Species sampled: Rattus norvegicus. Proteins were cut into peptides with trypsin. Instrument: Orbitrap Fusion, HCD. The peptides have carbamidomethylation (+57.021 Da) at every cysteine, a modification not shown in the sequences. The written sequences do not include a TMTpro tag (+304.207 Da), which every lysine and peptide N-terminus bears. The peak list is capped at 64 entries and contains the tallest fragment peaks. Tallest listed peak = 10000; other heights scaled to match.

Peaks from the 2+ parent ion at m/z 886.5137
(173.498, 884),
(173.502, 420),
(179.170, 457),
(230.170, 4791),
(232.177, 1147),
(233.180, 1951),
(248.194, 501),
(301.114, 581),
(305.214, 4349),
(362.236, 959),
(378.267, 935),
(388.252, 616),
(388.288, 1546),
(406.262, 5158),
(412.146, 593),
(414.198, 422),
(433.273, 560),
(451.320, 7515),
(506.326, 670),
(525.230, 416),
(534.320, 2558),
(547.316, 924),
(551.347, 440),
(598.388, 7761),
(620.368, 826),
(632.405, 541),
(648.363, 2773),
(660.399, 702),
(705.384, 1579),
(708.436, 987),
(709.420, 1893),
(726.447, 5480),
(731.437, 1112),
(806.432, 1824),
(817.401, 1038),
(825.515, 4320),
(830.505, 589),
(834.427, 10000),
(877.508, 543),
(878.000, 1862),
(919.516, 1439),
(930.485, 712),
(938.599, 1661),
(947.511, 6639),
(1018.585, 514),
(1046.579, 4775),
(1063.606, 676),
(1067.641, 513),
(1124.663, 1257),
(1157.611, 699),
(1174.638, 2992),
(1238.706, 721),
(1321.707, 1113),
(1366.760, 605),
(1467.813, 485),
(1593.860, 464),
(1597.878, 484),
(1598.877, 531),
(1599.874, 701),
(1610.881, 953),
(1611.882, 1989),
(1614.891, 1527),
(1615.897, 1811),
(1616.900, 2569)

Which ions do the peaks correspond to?
451.320 (y(1)) | 598.388 (y(2)) | 726.447 (y(3)) | 825.515 (y(4)) | 938.599 (y(5)) | 1067.641 (y(6)) | 1124.663 (y(7)) | 1238.706 (y(8)) | 1366.760 (y(9)) | 406.262 (b(1)) | 534.320 (b(2)) | 648.363 (b(3)) | 705.384 (b(4)) | 834.427 (b(5)) | 947.511 (b(6)) | 1046.579 (b(7)) | 1174.638 (b(8)) | 1321.707 (b(9)) | 708.436 (y(3)-H2O) | 709.420 (y(3)-NH3) | 817.401 (b(5)-NH3) | 930.485 (b(6)-NH3) | 1157.611 (b(8)-NH3) | 378.267 (a(1)) | 506.326 (a(2)) | 620.368 (a(3)) | 806.432 (a(5)) | 919.516 (a(6)) | 1018.585 (a(7)) | 877.508 (precursor-H2O^2+) | 878.000 (precursor-NH3^2+) | 301.114 (NGE internal) | 414.198 (NGEI internal) | 305.214 (tag ion)

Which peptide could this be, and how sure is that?
TQNGEIVQFK [confident, 99%]

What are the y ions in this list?
y1, y2, y3, y4, y5, y6, y7, y8 and y9.

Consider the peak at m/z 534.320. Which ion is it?
What appears at m/z 534.320 is b(2), namely the first 2 residues (TQ), charge 1+.

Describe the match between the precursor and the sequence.
+0.2 ppm, based on a calculated m/z of 886.5135.